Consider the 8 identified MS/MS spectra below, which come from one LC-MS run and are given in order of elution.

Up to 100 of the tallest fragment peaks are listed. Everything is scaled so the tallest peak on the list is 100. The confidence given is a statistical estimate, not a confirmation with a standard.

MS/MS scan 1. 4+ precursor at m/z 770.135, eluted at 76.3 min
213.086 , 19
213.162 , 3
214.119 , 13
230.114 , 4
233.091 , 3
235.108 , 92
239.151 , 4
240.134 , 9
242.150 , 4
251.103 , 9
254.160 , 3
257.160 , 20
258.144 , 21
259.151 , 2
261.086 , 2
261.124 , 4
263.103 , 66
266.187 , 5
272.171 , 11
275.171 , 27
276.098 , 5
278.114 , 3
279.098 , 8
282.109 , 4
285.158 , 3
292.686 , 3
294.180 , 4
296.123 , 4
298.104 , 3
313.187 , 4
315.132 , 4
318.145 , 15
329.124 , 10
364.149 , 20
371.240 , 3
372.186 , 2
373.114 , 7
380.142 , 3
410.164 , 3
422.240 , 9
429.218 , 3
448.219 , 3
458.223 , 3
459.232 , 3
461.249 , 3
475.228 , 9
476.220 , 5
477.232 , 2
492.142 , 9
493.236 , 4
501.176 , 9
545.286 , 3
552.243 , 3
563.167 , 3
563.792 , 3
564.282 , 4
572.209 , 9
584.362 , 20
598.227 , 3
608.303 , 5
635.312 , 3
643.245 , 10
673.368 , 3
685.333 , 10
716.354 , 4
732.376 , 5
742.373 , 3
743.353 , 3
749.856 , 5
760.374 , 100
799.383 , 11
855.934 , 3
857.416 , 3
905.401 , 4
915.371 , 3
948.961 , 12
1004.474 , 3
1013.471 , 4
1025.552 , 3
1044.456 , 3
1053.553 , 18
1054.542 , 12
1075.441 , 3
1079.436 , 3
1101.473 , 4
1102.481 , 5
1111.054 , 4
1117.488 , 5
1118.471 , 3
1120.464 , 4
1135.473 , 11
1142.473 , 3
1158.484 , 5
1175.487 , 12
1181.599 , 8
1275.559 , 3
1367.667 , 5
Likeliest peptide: RPQYTNPPVQGEIVEGADNQGAGDGRPVR (confidence 90%)
Explained intensity: 33%
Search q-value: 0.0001
Species: Taeniopygia guttata
Order taken from the database: R1-P2, Q3-Y4, T5-N6, P8-V9, G11-E12, G16-D18, N19-D24, G25-R26, P27-R29
Annotated peaks: 254.160 = b(2); 257.160 = y(2)-NH3; 285.158 = int(VQG); 292.686 = y(5)²⁺; 294.180 = int(PPV); 315.132 = int(QGE); 371.240 = y(3); 422.240 = int(PPVQ); 429.218 = b(7)²⁺; 545.286 = b(4); 563.792 = y(11)²⁺; 584.362 = y(5); 608.303 = int(PPVQGE); 685.333 = y(14)²⁺; 732.376 = b(13)-NH3²⁺; 742.373 = b(6)-H2O; 743.353 = b(6)-NH3; 749.856 = y(15)²⁺; 760.374 = b(6); 799.383 = y(16)²⁺; 855.934 = y(17)²⁺; 857.416 = b(7); 948.961 = y(19)²⁺; 1004.474 = y(20)-NH3²⁺; 1025.552 = a(9); 1053.553 = b(9); 1111.054 = y(22)²⁺; 1181.599 = b(10); 1367.667 = b(12)

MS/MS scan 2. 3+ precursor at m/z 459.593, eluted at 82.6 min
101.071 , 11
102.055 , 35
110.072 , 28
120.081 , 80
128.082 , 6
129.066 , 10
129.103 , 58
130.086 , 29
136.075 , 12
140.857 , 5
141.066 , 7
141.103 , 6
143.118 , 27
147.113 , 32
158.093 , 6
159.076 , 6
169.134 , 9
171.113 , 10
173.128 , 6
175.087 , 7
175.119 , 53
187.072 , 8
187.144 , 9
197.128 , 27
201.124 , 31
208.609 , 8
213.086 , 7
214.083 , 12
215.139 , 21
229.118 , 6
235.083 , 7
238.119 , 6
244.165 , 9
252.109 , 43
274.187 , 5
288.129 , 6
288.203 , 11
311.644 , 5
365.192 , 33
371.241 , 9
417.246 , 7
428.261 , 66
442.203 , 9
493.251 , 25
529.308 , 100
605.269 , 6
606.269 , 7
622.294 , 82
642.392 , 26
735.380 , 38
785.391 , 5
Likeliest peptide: NHIQELLTGPVR (confidence 99%)
Explained intensity: 61%
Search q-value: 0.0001
Species: Taeniopygia guttata
Order taken from the database: N1-H2
Annotated peaks: 101.071 = Imm-Q; 102.055 = Imm-E; 110.072 = Imm-H; 141.066 = int(TG-H2O); 158.093 = y(1)-NH3; 159.076 = int(TG); 169.134 = int(PV-CO); 175.119 = y(1); 187.144 = int(LT-CO); 197.128 = int(PV); 215.139 = int(LT); 235.083 = b(2)-NH3; 252.109 = b(2); 274.187 = y(2); 365.192 = b(3); 371.241 = y(3); 428.261 = y(4); 493.251 = b(4); 529.308 = y(5); 605.269 = b(5)-NH3; 622.294 = b(5); 642.392 = y(6); 735.380 = b(6)

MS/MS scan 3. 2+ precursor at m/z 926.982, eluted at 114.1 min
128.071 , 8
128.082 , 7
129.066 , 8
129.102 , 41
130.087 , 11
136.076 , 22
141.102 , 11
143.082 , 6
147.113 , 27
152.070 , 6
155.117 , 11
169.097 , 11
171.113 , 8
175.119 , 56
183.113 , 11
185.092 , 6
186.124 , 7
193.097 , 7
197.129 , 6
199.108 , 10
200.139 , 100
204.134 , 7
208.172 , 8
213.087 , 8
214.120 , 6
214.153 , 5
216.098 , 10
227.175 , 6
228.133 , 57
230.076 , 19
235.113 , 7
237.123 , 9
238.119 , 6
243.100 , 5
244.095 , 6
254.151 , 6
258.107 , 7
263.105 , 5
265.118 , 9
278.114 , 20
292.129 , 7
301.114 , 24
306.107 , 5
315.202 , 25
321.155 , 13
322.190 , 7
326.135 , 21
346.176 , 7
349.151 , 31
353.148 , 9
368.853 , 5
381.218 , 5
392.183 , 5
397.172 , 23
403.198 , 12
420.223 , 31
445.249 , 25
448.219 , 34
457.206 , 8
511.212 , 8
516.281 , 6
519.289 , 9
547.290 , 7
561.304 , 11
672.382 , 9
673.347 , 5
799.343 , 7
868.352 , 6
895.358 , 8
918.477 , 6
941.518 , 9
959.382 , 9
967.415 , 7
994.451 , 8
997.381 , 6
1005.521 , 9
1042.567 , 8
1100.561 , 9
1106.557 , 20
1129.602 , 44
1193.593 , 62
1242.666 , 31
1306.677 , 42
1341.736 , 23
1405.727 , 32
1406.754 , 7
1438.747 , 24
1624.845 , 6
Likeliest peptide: GYGAVVLSTSM[+15.9949]VQVAAQR (confidence 99%)
Explained intensity: 42%
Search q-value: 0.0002
Species: Taeniopygia guttata
Order taken from the database: G1-G3, M11-V12, Q13-V14, A15-Q17
Annotated peaks: 136.076 = Imm-Y; 175.119 = y(1); 193.097 = a(2); 228.133 = int(GAV); 278.114 = b(3); 292.129 = int(YGA); 321.155 = a(4); 349.151 = b(4); 420.223 = a(5); 445.249 = y(4); 448.219 = b(5); 519.289 = a(6); 547.290 = b(6); 672.382 = y(6); 918.477 = y(8); 941.518 = y(9)-CH4SO; 1005.521 = y(9); 1042.567 = y(10)-CH4SO; 1106.557 = y(10); 1129.602 = y(11)-CH4SO; 1193.593 = y(11); 1306.677 = y(12); 1405.727 = y(13)

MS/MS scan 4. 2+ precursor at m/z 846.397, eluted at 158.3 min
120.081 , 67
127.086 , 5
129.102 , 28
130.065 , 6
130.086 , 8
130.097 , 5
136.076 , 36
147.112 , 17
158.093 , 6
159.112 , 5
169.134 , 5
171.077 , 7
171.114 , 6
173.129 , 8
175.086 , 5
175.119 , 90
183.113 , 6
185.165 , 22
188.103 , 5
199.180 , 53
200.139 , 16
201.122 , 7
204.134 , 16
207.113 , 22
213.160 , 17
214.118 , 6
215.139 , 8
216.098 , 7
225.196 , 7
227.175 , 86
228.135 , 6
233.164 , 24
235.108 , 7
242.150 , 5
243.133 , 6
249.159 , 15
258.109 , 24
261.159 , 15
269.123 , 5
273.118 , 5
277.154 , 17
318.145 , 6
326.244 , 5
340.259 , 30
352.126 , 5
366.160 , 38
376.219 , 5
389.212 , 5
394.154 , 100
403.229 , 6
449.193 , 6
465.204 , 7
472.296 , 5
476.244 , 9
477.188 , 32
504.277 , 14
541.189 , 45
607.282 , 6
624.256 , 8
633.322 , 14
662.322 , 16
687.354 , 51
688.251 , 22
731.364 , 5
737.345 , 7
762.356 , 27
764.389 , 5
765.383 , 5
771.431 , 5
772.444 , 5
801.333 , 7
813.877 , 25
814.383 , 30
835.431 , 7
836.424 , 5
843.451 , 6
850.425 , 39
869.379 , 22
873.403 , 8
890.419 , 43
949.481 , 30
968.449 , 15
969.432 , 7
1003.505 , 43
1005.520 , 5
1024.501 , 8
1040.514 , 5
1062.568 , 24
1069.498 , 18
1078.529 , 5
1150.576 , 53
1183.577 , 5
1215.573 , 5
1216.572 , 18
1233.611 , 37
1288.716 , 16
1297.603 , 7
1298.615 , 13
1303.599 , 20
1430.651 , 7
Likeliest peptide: TSSLSFTVFDMSGQGK (confidence 90%)
Explained intensity: 16%
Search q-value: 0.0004
Species: Taeniopygia guttata
Order taken from the database: T1-S5, F9-D10, G13-Q14
Annotated peaks: 120.081 = Imm-F; 129.102 = y(1)-H2O; 130.086 = y(1)-NH3; 147.112 = y(1); 171.077 = b(2)-H2O; 204.134 = y(2); 258.109 = b(3)-H2O; 389.212 = y(4); 476.244 = b(5); 607.282 = y(6); 869.379 = y(8); 968.449 = y(9); 1069.498 = y(10); 1216.572 = b(11); 1303.599 = b(12)

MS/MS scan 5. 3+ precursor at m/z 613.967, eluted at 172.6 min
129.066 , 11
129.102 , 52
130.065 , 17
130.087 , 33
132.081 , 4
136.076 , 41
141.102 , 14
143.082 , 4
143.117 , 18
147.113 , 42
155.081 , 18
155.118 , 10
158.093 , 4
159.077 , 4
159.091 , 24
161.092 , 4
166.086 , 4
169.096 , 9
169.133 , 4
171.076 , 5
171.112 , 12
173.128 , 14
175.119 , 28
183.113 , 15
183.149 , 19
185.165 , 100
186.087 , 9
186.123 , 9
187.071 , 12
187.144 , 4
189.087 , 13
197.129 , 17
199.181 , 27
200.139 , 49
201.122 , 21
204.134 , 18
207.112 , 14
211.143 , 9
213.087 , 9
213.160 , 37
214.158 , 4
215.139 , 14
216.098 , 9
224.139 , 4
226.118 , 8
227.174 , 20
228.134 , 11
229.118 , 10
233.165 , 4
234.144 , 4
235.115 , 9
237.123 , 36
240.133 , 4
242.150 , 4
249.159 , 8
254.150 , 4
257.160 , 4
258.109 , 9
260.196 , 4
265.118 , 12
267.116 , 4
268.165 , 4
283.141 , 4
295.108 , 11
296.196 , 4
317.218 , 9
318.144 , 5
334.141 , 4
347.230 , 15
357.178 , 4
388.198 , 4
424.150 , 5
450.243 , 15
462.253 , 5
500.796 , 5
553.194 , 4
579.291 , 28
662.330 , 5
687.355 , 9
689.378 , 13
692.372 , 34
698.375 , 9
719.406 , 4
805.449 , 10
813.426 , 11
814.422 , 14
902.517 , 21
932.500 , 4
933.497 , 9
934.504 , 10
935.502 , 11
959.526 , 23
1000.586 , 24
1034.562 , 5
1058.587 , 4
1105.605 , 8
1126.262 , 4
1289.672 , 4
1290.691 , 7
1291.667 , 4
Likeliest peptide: M[+15.9949]FEETQVGPLLEAGFR (confidence 90%)
Explained intensity: 14%
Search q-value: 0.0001
Species: Taeniopygia guttata
Order taken from the database: M1-F2, T5-Q6, A13-F15
Annotated peaks: 158.093 = y(1)-NH3; 175.119 = y(1); 267.116 = a(2); 295.108 = b(2); 424.150 = b(3); 450.243 = y(4); 553.194 = b(4); 579.291 = y(5); 692.372 = y(6); 805.449 = y(7); 902.517 = y(8); 959.526 = y(9); 1058.587 = y(10)

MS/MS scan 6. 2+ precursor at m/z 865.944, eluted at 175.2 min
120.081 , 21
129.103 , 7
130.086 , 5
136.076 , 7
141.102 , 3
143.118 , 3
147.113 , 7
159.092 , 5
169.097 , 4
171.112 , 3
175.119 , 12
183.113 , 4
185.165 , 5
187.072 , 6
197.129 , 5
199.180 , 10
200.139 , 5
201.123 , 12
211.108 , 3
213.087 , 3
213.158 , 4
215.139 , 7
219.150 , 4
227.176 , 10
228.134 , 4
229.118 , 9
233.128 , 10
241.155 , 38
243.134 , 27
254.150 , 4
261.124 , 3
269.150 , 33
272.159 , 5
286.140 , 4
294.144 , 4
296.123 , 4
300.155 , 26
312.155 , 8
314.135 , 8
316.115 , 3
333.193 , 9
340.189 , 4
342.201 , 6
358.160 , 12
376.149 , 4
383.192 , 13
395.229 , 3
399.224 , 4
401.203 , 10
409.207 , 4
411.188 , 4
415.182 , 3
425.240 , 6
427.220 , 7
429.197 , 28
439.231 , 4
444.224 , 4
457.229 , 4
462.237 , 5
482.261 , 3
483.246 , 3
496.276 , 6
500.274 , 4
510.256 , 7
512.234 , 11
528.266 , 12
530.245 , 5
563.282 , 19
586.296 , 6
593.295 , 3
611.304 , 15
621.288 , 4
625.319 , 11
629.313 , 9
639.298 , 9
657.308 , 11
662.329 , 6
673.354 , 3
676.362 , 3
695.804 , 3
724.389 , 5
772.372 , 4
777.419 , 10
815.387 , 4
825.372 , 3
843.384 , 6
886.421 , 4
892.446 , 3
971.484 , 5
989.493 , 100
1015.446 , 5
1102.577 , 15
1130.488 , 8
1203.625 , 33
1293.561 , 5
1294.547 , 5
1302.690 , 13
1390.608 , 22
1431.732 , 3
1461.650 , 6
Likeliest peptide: ADLEVTIPDTITEWK (confidence 99%)
Explained intensity: 56%
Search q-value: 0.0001
Order taken from the database: A1-D2
Annotated peaks: 129.103 = y(1)-H2O; 130.086 = y(1)-NH3; 147.113 = y(1); 159.092 = Imm-W; 183.113 = int(VT-H2O); 187.072 = b(2); 197.129 = int(TI-H2O); 201.123 = int(VT); 213.087 = int(PD); 215.139 = int(TI); 229.118 = int(DL); 243.134 = int(LE); 272.159 = a(3); 296.123 = int(PDT-H2O); 300.155 = b(3); 314.135 = int(PDT); 333.193 = y(2); 342.201 = int(LEV); 358.160 = int(DLE); 401.203 = a(4); 411.188 = b(4)-H2O; 427.220 = int(TIPD); 429.197 = b(4); 444.224 = y(3)-H2O; 457.229 = int(DLEV); 462.237 = y(3); 500.274 = a(5); 510.256 = b(5)-H2O; 528.266 = b(5); 563.282 = y(4); 611.304 = b(6)-H2O; 629.313 = b(6); 657.308 = int(PDTITE); 676.362 = y(5); 724.389 = b(7)-H2O; 777.419 = y(6); 892.446 = y(7); 971.484 = y(8)-H2O; 989.493 = y(8); 1102.577 = y(9); 1203.625 = y(10); 1302.690 = y(11); 1431.732 = y(12)

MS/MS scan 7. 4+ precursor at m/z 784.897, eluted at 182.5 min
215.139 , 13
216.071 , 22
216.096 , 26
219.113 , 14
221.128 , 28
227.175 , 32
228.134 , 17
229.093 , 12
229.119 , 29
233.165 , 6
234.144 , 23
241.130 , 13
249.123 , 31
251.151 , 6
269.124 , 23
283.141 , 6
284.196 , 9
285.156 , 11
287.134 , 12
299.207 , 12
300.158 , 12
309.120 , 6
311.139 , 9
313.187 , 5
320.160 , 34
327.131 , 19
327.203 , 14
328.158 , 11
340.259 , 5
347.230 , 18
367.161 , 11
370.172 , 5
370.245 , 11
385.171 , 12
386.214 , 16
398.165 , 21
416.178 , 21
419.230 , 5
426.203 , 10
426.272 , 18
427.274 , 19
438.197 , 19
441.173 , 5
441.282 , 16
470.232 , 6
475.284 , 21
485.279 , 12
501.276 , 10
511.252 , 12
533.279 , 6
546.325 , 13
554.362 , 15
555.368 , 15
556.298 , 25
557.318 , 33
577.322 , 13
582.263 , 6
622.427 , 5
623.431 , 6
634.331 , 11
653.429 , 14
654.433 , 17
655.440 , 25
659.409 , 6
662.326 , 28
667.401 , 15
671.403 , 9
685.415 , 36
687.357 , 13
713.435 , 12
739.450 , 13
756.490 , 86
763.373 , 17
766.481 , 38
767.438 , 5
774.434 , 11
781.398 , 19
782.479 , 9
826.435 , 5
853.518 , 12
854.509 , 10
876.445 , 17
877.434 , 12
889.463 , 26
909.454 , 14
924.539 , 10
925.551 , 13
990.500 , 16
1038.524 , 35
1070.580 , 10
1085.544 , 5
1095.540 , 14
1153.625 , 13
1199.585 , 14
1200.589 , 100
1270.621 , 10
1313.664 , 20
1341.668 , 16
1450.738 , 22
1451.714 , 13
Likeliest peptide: GGTAEITFAVNPNDVTVHLPGHQFTFPNR (confidence 90%)
Explained intensity: 27%
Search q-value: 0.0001
Species: Taeniopygia guttata
Order taken from the database: G1-T3, I6-V10, P12-V17, P20-H22, P27-R29
Annotated peaks: 216.096 = b(3); 269.124 = b(4)-H2O; 285.156 = int(AVN); 287.134 = b(4); 320.160 = int(TFA); 327.131 = int(PND); 386.214 = y(3); 398.165 = b(5)-H2O; 416.178 = b(5); 419.230 = int(TFAV); 441.173 = int(NPND); 511.252 = b(6)-H2O; 533.279 = y(4); 634.331 = y(5); 781.398 = y(6); 909.454 = y(7); 1038.524 = y(18)²⁺; 1095.540 = y(19)²⁺; 1200.589 = y(10); 1313.664 = y(11); 1450.738 = y(12)

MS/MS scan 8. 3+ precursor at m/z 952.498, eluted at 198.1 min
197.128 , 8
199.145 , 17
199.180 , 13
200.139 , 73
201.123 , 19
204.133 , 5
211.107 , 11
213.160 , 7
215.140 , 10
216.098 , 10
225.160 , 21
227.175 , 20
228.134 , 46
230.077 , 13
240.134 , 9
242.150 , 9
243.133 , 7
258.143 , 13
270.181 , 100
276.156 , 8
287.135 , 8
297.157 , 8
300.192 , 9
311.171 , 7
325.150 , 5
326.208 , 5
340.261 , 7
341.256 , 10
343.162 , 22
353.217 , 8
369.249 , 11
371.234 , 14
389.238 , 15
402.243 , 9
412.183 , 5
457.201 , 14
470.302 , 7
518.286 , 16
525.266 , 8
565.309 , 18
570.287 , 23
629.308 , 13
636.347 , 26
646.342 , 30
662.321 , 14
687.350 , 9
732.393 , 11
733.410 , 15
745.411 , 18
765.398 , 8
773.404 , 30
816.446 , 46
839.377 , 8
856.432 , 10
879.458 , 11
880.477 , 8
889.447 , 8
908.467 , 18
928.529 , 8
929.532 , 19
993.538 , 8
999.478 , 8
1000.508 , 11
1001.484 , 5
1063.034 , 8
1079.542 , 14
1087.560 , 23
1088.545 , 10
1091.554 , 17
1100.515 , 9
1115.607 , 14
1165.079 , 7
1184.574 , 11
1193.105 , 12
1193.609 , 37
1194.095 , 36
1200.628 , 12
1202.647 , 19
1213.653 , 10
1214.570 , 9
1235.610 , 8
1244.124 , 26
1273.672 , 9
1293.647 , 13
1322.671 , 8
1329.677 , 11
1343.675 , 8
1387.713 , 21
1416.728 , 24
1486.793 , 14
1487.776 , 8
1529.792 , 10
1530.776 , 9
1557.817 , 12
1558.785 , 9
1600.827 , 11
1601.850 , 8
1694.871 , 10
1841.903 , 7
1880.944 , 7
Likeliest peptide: AVVVTGFGPFGEHAVNASWIAVQELEK (confidence 99%)
Explained intensity: 38%
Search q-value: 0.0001
Species: Taeniopygia guttata
Order taken from the database: A1-V3, P9-F10, G11-E12, E26-K27
Annotated peaks: 258.143 = y(2)-H2O; 270.181 = b(3); 276.156 = y(2); 300.192 = int(VVT); 341.256 = a(4); 369.249 = b(4); 371.234 = y(3)-H2O; 389.238 = y(3); 470.302 = b(5); 518.286 = y(4); 629.308 = y(5)-NH3; 646.342 = y(5); 745.411 = y(6); 816.446 = y(7); 929.532 = y(8); 1063.034 = y(19)²⁺; 1091.554 = y(20)²⁺; 1115.607 = y(9); 1165.079 = y(21)²⁺; 1184.574 = y(22)-H2O²⁺; 1193.609 = y(22)²⁺; 1202.647 = y(10); 1235.610 = y(23)-NH3²⁺; 1244.124 = y(23)²⁺; 1273.672 = y(11); 1293.647 = y(24)²⁺; 1387.713 = y(12); 1486.793 = y(13); 1557.817 = y(14); 1694.871 = y(15); 1880.944 = y(17)

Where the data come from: The sample comes from Taeniopygia guttata. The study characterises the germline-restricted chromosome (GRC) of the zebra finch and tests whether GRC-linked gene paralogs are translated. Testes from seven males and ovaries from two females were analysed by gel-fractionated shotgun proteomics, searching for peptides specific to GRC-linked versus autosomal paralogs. Gonads dounced in RIPA buffer, 150 µg protein run on NuPAGE gel, 4 molecular-weight fractions per sample, in-gel trypsin digestion, StageTip desalting; EASY-nLC 1200 C18 215-min gradient, Q Exactive HF Top20 DDA, MaxQuant LFQ. Experimental condition: run type: fraction series; extract: RIPA buffer protein extract, SDS-PAGE in-gel tryptic digest. The digestion used trypsin. The peptide ions were fragmented by HCD.